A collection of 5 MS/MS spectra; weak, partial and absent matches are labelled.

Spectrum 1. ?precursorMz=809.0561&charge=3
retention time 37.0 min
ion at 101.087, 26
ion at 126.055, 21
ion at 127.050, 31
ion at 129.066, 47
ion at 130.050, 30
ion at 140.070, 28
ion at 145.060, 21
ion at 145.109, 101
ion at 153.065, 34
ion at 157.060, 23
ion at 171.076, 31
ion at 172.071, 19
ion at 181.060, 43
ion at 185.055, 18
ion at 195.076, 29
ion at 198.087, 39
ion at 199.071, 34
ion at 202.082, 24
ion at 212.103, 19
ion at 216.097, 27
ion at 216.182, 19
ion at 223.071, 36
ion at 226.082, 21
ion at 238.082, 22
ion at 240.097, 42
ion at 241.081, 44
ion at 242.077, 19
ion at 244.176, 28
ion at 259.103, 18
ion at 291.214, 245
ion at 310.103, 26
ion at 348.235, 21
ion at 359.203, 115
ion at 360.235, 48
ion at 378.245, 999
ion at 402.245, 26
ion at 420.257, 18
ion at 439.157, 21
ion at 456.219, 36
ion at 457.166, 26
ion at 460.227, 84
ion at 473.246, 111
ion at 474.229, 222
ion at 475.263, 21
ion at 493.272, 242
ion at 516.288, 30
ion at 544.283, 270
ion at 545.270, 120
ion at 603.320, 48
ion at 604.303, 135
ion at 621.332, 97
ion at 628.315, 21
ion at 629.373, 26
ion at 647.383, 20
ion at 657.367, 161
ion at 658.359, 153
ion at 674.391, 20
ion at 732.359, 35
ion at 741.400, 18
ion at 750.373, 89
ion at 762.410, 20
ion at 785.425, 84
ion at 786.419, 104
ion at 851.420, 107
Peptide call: [+144.1021]-VDNALQSGN[+0.9840]SQESVTEQDSK[+144.1021] [0.70] / [+144.1021]-VDNALQSGNSQ[+0.9840]ESVTEQDSK[+144.1021] [0.20]
The fragments leave the site open.
Annotation, assuming the first:
ion at 101.087, 26 (?)
ion at 126.055, 21 (?)
ion at 127.050, 31 (SG-H2O internal)
ion at 129.066, 47 (?)
ion at 130.050, 30 (?)
ion at 140.070, 28 (?)
ion at 145.060, 21 (SG internal)
ion at 145.109, 101 (cleaved tag)
ion at 153.065, 34 (?)
ion at 157.060, 23 (?)
ion at 171.076, 31 (?)
ion at 172.071, 19 (?)
ion at 181.060, 43 (?)
ion at 185.055, 18 (?)
ion at 195.076, 29 (?)
ion at 198.087, 39 (QS-H2O internal)
ion at 199.071, 34 (?)
ion at 202.082, 24 (?)
ion at 212.103, 19 (?)
ion at 216.097, 27 (QS internal)
ion at 216.182, 19 (a1)
ion at 223.071, 36 (?)
ion at 226.082, 21 (?)
ion at 238.082, 22 (?)
ion at 240.097, 42 (?)
ion at 241.081, 44 (?)
ion at 242.077, 19 (?)
ion at 244.176, 28 (b1)
ion at 259.103, 18 (?)
ion at 291.214, 245 (y1)
ion at 310.103, 26 (?)
ion at 348.235, 21 (?)
ion at 359.203, 115 (b2)
ion at 360.235, 48 (y2-H2O)
ion at 378.245, 999 (y2)
ion at 402.245, 26 (?)
ion at 420.257, 18 (?)
ion at 439.157, 21 (?)
ion at 456.219, 36 (b3-NH3)
ion at 457.166, 26 (?)
ion at 460.227, 84 (?)
ion at 473.246, 111 (b3)
ion at 474.229, 222 (?)
ion at 475.263, 21 (y3-H2O)
ion at 493.272, 242 (y3)
ion at 516.288, 30 (a4)
ion at 544.283, 270 (b4)
ion at 545.270, 120 (?)
ion at 603.320, 48 (y4-H2O)
ion at 604.303, 135 (y4-NH3)
ion at 621.332, 97 (y4)
ion at 628.315, 21 (?)
ion at 629.373, 26 (a5)
ion at 647.383, 20 (?)
ion at 657.367, 161 (b5)
ion at 658.359, 153 (?)
ion at 674.391, 20 (?)
ion at 732.359, 35 (y5-H2O)
ion at 741.400, 18 (?)
ion at 750.373, 89 (y5)
ion at 762.410, 20 (?)
ion at 785.425, 84 (b6)
ion at 786.419, 104 (?)
ion at 851.420, 107 (y6)

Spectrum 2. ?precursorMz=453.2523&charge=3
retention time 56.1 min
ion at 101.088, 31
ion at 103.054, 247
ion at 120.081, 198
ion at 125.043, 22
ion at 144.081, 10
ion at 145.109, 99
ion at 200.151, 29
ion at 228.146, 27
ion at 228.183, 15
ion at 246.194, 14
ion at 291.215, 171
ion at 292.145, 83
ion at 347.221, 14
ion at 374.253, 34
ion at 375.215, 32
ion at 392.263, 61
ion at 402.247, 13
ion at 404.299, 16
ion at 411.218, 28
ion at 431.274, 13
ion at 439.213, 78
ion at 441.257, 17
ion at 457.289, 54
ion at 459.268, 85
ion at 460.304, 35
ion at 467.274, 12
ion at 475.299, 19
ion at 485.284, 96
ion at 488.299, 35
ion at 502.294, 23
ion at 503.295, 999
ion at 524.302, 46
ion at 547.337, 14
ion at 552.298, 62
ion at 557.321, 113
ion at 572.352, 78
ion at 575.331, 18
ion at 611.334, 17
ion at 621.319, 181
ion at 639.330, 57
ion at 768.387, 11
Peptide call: [+144.1021]-M[+15.9949]FLSFPT[-18.0106]TK[+144.1021] [0.80] / [+144.1021]-M[+15.9949]FLSFPTT[-18.0106]K[+144.1021] [0.05]
The fragments leave the site open.
Annotation, assuming the first:
ion at 101.088, 31 (?)
ion at 103.054, 247 (?)
ion at 120.081, 198 (immonium F)
ion at 125.043, 22 (?)
ion at 144.081, 10 (?)
ion at 145.109, 99 (cleaved tag)
ion at 200.151, 29 (?)
ion at 228.146, 27 (?)
ion at 228.183, 15 (?)
ion at 246.194, 14 (?)
ion at 291.215, 171 (y1)
ion at 292.145, 83 (b1)
ion at 347.221, 14 (?)
ion at 374.253, 34 (y2-H2O)
ion at 375.215, 32 (b2-CH4SO)
ion at 392.263, 61 (y2)
ion at 402.247, 13 (?)
ion at 404.299, 16 (?)
ion at 411.218, 28 (a2)
ion at 431.274, 13 (?)
ion at 439.213, 78 (b2)
ion at 441.257, 17 (?)
ion at 457.289, 54 (y3-H2O)
ion at 459.268, 85 (?)
ion at 460.304, 35 (?)
ion at 467.274, 12 (?)
ion at 475.299, 19 (y3)
ion at 485.284, 96 (?)
ion at 488.299, 35 (b3-CH4SO)
ion at 502.294, 23 (?)
ion at 503.295, 999 (?)
ion at 524.302, 46 (a3)
ion at 547.337, 14 (?)
ion at 552.298, 62 (b3)
ion at 557.321, 113 (?)
ion at 572.352, 78 (y4)
ion at 575.331, 18 (b4-CH4SO)
ion at 611.334, 17 (a4)
ion at 621.319, 181 (b4-H2O)
ion at 639.330, 57 (b4)
ion at 768.387, 11 (b5-H2O)

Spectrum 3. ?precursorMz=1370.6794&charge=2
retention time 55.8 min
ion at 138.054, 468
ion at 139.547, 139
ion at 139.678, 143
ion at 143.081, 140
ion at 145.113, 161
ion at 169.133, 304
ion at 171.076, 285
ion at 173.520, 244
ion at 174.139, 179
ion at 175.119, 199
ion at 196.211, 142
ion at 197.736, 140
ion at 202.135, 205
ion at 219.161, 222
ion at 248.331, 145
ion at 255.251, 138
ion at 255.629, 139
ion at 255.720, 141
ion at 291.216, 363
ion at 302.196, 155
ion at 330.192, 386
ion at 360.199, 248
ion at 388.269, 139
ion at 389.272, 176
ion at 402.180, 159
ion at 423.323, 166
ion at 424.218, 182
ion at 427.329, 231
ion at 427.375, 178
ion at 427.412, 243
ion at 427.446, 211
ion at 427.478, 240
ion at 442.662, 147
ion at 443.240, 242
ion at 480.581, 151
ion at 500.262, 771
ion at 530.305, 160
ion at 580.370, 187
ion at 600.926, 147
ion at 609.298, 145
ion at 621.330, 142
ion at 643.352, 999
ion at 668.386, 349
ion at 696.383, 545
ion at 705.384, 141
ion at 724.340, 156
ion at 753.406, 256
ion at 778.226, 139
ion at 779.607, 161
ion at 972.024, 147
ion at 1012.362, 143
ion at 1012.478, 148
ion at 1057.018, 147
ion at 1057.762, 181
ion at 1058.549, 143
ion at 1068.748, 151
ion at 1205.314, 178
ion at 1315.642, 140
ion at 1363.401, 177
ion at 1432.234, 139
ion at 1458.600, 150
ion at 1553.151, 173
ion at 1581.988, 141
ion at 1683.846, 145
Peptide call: [+144.1021]-GQP[+15.9949]GPVGPQGYNGP[+15.9949]P[+15.9949]GLQGFP[+15.9949]GLQGR [0.20] / [+144.1021]-GQP[+15.9949]GPVGP[+15.9949]QGYNGPP[+15.9949]GLQGFP[+15.9949]GLQGR [0.20] / something unlisted [0.60]
The fragments leave the site open.
Annotation, assuming the first:
ion at 138.054, 468 (?)
ion at 139.547, 139 (?)
ion at 139.678, 143 (?)
ion at 143.081, 140 (?)
ion at 145.113, 161 (?)
ion at 169.133, 304 (?)
ion at 171.076, 285 (?)
ion at 173.520, 244 (?)
ion at 174.139, 179 (a1)
ion at 175.119, 199 (y1)
ion at 196.211, 142 (?)
ion at 197.736, 140 (?)
ion at 202.135, 205 (b1)
ion at 219.161, 222 (?)
ion at 248.331, 145 (?)
ion at 255.251, 138 (?)
ion at 255.629, 139 (?)
ion at 255.720, 141 (?)
ion at 291.216, 363 (?)
ion at 302.196, 155 (a2)
ion at 330.192, 386 (b2)
ion at 360.199, 248 (y3)
ion at 388.269, 139 (?)
ion at 389.272, 176 (?)
ion at 402.180, 159 (?)
ion at 423.323, 166 (?)
ion at 424.218, 182 (?)
ion at 427.329, 231 (?)
ion at 427.375, 178 (?)
ion at 427.412, 243 (?)
ion at 427.446, 211 (?)
ion at 427.478, 240 (?)
ion at 442.662, 147 (?)
ion at 443.240, 242 (b3)
ion at 480.581, 151 (?)
ion at 500.262, 771 (b4)
ion at 530.305, 160 (y5)
ion at 580.370, 187 (?)
ion at 600.926, 147 (?)
ion at 609.298, 145 (?)
ion at 621.330, 142 (?)
ion at 643.352, 999 (y6)
ion at 668.386, 349 (a6)
ion at 696.383, 545 (b6)
ion at 705.384, 141 (?)
ion at 724.340, 156 (?)
ion at 753.406, 256 (b7)
ion at 778.226, 139 (?)
ion at 779.607, 161 (?)
ion at 972.024, 147 (?)
ion at 1012.362, 143 (?)
ion at 1012.478, 148 (?)
ion at 1057.018, 147 (?)
ion at 1057.762, 181 (?)
ion at 1058.549, 143 (?)
ion at 1068.748, 151 (?)
ion at 1205.314, 178 (?)
ion at 1315.642, 140 (?)
ion at 1363.401, 177 (?)
ion at 1432.234, 139 (?)
ion at 1458.600, 150 (?)
ion at 1553.151, 173 (?)
ion at 1581.988, 141 (?)
ion at 1683.846, 145 (?)

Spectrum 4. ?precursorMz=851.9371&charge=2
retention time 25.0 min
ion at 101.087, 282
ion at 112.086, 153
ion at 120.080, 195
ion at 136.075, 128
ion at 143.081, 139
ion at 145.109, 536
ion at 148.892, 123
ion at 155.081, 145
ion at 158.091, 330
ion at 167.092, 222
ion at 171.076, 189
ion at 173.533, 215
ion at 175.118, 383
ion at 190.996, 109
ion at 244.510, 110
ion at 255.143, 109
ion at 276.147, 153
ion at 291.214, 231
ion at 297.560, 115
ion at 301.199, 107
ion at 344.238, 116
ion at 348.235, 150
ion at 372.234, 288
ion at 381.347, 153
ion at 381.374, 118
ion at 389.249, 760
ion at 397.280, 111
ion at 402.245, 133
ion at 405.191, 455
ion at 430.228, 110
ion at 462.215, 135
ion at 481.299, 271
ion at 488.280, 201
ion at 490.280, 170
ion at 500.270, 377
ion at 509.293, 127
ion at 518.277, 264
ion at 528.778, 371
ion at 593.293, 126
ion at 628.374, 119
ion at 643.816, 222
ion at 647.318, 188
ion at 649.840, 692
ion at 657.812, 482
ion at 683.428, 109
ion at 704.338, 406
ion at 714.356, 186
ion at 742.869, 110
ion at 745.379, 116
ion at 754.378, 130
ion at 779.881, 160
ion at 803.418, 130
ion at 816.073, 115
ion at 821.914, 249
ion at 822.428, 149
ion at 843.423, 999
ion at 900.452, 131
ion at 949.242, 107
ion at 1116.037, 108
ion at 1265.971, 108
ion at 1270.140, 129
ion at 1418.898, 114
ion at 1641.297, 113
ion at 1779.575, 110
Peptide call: [+144.1021]-MELERPGGNE[+57.0215]ITR [0.65] / [+144.1021]-MELE[+57.0215]RPGGNEITR [0.05] / something unlisted [0.30]
The fragments leave the site open.
Annotation, assuming the first:
ion at 101.087, 282 (?)
ion at 112.086, 153 (immonium R-NH3)
ion at 120.080, 195 (?)
ion at 136.075, 128 (?)
ion at 143.081, 139 (?)
ion at 145.109, 536 (cleaved tag)
ion at 148.892, 123 (?)
ion at 155.081, 145 (PG internal)
ion at 158.091, 330 (y1-NH3)
ion at 167.092, 222 (?)
ion at 171.076, 189 (?)
ion at 173.533, 215 (?)
ion at 175.118, 383 (y1)
ion at 190.996, 109 (?)
ion at 244.510, 110 (?)
ion at 255.143, 109 (?)
ion at 276.147, 153 (b1)
ion at 291.214, 231 (?)
ion at 297.560, 115 (?)
ion at 301.199, 107 (?)
ion at 344.238, 116 (?)
ion at 348.235, 150 (?)
ion at 372.234, 288 (?)
ion at 381.347, 153 (?)
ion at 381.374, 118 (?)
ion at 389.249, 760 (y3)
ion at 397.280, 111 (?)
ion at 402.245, 133 (?)
ion at 405.191, 455 (b2)
ion at 430.228, 110 (?)
ion at 462.215, 135 (?)
ion at 481.299, 271 (?)
ion at 488.280, 201 (?)
ion at 490.280, 170 (a3)
ion at 500.270, 377 (b3-H2O)
ion at 509.293, 127 (?)
ion at 518.277, 264 (b3)
ion at 528.778, 371 (y9(2+))
ion at 593.293, 126 (y10(2+))
ion at 628.374, 119 (?)
ion at 643.816, 222 (?)
ion at 647.318, 188 (b4)
ion at 649.840, 692 (y11(2+))
ion at 657.812, 482 (b10(2+))
ion at 683.428, 109 (?)
ion at 704.338, 406 (?)
ion at 714.356, 186 (b11(2+))
ion at 742.869, 110 (?)
ion at 745.379, 116 (?)
ion at 754.378, 130 (?)
ion at 779.881, 160 (?)
ion at 803.418, 130 (b5)
ion at 816.073, 115 (?)
ion at 821.914, 249 (?)
ion at 822.428, 149 (?)
ion at 843.423, 999 (prec-NH3(2+))
ion at 900.452, 131 (y8)
ion at 949.242, 107 (?)
ion at 1116.037, 108 (?)
ion at 1265.971, 108 (?)
ion at 1270.140, 129 (?)
ion at 1418.898, 114 (?)
ion at 1641.297, 113 (?)
ion at 1779.575, 110 (?)

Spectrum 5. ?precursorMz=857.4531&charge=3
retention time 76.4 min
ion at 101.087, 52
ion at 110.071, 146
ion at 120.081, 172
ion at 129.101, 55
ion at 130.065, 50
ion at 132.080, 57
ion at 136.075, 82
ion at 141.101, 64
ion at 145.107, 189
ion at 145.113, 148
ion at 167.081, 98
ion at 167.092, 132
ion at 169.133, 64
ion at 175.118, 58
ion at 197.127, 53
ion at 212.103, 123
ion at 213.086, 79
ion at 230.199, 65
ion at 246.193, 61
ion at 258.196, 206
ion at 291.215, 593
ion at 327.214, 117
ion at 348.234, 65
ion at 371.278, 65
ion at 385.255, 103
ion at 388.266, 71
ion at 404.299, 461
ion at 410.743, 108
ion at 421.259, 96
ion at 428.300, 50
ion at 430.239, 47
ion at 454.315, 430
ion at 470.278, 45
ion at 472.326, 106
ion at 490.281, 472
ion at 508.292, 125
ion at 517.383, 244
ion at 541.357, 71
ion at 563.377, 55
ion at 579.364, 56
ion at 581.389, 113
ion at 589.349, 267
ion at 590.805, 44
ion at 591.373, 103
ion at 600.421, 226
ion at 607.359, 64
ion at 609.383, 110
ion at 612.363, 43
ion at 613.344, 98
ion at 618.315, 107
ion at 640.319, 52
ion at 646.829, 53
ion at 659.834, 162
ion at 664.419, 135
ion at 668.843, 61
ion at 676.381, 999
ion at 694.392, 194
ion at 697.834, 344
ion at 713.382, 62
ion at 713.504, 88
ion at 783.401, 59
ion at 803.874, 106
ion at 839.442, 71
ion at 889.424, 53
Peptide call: [+144.1021]-IITHPNFN[-17.0265]GNTLDNDIM[+15.9949]LIK[+144.1021] [0.35] / [+144.1021]-IITHPNFNGN[-17.0265]TLDNDIM[+15.9949]LIK[+144.1021] [0.35] / something unlisted [0.30]
The fragments leave the site open.
Annotation, assuming the first:
ion at 101.087, 52 (?)
ion at 110.071, 146 (immonium H)
ion at 120.081, 172 (immonium F)
ion at 129.101, 55 (?)
ion at 130.065, 50 (?)
ion at 132.080, 57 (?)
ion at 136.075, 82 (?)
ion at 141.101, 64 (?)
ion at 145.107, 189 (?)
ion at 145.113, 148 (?)
ion at 167.081, 98 (?)
ion at 167.092, 132 (?)
ion at 169.133, 64 (?)
ion at 175.118, 58 (?)
ion at 197.127, 53 (?)
ion at 212.103, 123 (?)
ion at 213.086, 79 (?)
ion at 230.199, 65 (a1)
ion at 246.193, 61 (?)
ion at 258.196, 206 (b1)
ion at 291.215, 593 (y1)
ion at 327.214, 117 (?)
ion at 348.234, 65 (?)
ion at 371.278, 65 (b2)
ion at 385.255, 103 (?)
ion at 388.266, 71 (?)
ion at 404.299, 461 (y2)
ion at 410.743, 108 (b6(2+))
ion at 421.259, 96 (?)
ion at 428.300, 50 (?)
ion at 430.239, 47 (?)
ion at 454.315, 430 (b3-H2O)
ion at 470.278, 45 (?)
ion at 472.326, 106 (b3)
ion at 490.281, 472 (?)
ion at 508.292, 125 (?)
ion at 517.383, 244 (y3)
ion at 541.357, 71 (?)
ion at 563.377, 55 (?)
ion at 579.364, 56 (?)
ion at 581.389, 113 (a4)
ion at 589.349, 267 (?)
ion at 590.805, 44 (?)
ion at 591.373, 103 (b4-H2O)
ion at 600.421, 226 (y4-CH4SO)
ion at 607.359, 64 (?)
ion at 609.383, 110 (b4)
ion at 612.363, 43 (?)
ion at 613.344, 98 (?)
ion at 618.315, 107 (b10(2+))
ion at 640.319, 52 (?)
ion at 646.829, 53 (?)
ion at 659.834, 162 (b11-H2O(2+))
ion at 664.419, 135 (y4)
ion at 668.843, 61 (b11(2+))
ion at 676.381, 999 (?)
ion at 694.392, 194 (?)
ion at 697.834, 344 (?)
ion at 713.382, 62 (?)
ion at 713.504, 88 (y5-CH4SO)
ion at 783.401, 59 (?)
ion at 803.874, 106 (?)
ion at 839.442, 71 (?)
ion at 889.424, 53 (?)

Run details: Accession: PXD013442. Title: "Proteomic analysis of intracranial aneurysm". The sample was sourced from Homo sapiens. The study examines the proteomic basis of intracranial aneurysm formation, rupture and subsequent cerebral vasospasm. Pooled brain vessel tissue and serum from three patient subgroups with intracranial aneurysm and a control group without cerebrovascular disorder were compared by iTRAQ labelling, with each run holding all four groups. Pooled tissue disrupted in liquid nitrogen, lysed in 0.5% SDS/100 mM TEAB, BCA assay; serum pooled and depleted with MARS-14 column; iTRAQ labelling; LC-MS/MS on LTQ Orbitrap. The sample: material: brain vessel tissue; groups in itraq mix: control and three intracranial aneurysm subgroups (pooled). Protein digestion was performed with trypsin. The instrument was LTQ Orbitrap, and the fragmentation method was HCD.